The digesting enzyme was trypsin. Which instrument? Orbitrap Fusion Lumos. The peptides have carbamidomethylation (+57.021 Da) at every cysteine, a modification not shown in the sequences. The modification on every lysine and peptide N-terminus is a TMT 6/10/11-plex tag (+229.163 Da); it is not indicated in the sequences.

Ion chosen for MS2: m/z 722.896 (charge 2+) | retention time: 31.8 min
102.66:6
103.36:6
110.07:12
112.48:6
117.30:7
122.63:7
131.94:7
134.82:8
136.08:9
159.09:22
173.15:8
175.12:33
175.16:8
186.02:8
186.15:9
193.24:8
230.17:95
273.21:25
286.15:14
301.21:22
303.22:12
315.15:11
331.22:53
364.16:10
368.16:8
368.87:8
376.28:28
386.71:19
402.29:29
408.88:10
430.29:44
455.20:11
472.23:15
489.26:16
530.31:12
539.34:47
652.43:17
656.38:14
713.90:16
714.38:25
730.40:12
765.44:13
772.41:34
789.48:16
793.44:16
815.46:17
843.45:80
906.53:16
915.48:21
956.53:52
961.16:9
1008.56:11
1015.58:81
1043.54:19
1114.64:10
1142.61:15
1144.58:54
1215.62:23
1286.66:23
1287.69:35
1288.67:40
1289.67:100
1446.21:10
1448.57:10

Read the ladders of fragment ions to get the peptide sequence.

At charge 2+, a precursor m/z of 722.896 gives a neutral mass of 1443.777 Da.

y ions read from the C-terminal end; the starting point is water plus a proton (19.018):
y1 175.12: +156.10 = R
y3 489.26: +314.14 = maybe Q + W; order not shown
y ion 730.40: +241.14 = maybe L/I + Q; order not shown
y ion 915.48: +185.08 = maybe A + N, or G + Q; order not shown
y ion 1043.54: +128.06 = Q
y ion 1144.58: +101.04 = T
From the end of the y ladder to the whole peptide (MH+): 300.20 = A with the terminal +229.16

Series: b; read from: N-terminus; start: a proton (1.007):
b1 301.21: +300.20 = A with the terminal +229.16
b3 530.31: +229.10 = maybe Q + T; order not shown
b ion 772.41: +242.10 = maybe N + Q; order not shown
b ion 843.45: +71.04 = A
b ion 956.53: +113.08 = L/I
b ion 1142.61: +186.08 = W
Difference between MH+ less water and the last b ion: 284.16 = maybe Q + R; order not shown

b 772.41 plus y 730.40 differs from the neutral mass plus two protons by 57.02 = G
b 1142.61 plus y 175.12 differs from the neutral mass plus two protons by 128.06 = Q

Result: ATQ[185.08 Da]GALWQR, incomplete where a mass is shown. Read L as L or I.

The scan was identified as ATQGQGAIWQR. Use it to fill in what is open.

- GQ: calculated 185.080, observed 185.08
Calculated mass 1443.779 Da; observed 1443.777 Da.

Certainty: near certain
Interpreted peaks: {"Imm-W": 159.09, "y1": 175.12, "cleaved tag": 230.17, "a1": 273.21, "y2-NH3": 286.15, "b1": 301.21, "y3-NH3": 472.23, "y3": 489.26, "b3": 530.31, "prec-H2O^2": 713.90, "prec-NH3^2": 714.38, "y6": 730.40, "b6": 772.41, "a7": 815.46, "b7": 843.45, "y8": 915.48, "b8": 956.53, "y9": 1043.54, "b9": 1142.61, "y10": 1144.58}